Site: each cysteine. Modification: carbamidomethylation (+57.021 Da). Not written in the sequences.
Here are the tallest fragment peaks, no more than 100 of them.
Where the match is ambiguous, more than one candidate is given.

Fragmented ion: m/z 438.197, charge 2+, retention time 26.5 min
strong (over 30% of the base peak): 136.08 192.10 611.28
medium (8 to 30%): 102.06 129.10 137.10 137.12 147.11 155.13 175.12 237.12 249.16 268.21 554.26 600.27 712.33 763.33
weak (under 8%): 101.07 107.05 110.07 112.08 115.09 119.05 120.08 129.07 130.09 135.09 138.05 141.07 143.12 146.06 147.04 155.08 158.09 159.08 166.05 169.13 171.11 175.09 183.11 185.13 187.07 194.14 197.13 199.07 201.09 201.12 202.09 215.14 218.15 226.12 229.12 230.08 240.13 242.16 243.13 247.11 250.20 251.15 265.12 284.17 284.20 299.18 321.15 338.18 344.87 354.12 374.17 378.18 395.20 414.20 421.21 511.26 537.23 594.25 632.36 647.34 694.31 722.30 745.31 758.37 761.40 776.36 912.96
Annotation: {"136.08": "Imm-Y", "141.07": "int TG-H2O", "158.09": "y1-NH3", "159.08": "int TG", "175.12": "y1", "237.12": "a2", "247.11": "b2-H2O", "265.12": "b2", "321.15": "y2-NH3", "338.18": "y2", "537.23": "y4-NH3", "554.26": "y4", "594.25": "y5-NH3", "611.28": "y5", "694.31": "y6-H2O", "712.33": "y6"}
Best match: YTGN[Deamidated]TYR (99%)
Elemental formula: C38H54N10O14; Cleavages seen: 5 of 6; Protein: Fibronectin (FN1, P02751); Observed mass: 874.379 Da; Order not fixed by the main ion series: N4-T5

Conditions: Source organism: Homo sapiens. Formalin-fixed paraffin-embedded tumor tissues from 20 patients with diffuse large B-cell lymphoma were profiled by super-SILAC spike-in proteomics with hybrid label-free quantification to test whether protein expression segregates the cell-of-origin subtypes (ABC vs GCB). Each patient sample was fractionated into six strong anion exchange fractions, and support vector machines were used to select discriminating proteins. Sample conditions: material: formalin-fixed paraffin-embedded tumor tissue; clinical group: diffuse large B-cell lymphoma; mixed: patient tumor and super-SILAC cell line standard; extract: tryptic peptides, strong anion exchange fractionation. Digestion: trypsin. The method of fragmentation was HCD.